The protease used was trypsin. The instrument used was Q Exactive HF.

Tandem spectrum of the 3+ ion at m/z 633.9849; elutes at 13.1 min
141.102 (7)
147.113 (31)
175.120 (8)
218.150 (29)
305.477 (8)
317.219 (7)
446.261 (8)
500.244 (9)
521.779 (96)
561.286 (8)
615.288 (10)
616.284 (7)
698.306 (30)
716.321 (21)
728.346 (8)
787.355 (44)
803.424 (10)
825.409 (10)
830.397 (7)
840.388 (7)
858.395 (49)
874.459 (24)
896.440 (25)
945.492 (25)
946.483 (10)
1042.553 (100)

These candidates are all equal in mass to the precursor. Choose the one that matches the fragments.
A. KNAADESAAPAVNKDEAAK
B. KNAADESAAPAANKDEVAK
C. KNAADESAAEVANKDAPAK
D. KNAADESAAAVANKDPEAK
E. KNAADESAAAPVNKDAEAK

B, KNAADESAAPAANKDEVAK.

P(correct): 0.99
Fragment assignments: 147.113 = y1, 218.150 = y2, 317.219 = y3, 446.261 = y4, 561.286 = y5, 803.424 = y7, 874.459 = y8, 945.492 = y9, 1042.553 = y10, 521.779 = y10²⁺, 500.244 = b5, 716.321 = b7, 787.355 = b8, 858.395 = b9, 698.306 = b7-H2O, 840.388 = b9-H2O, 830.397 = a9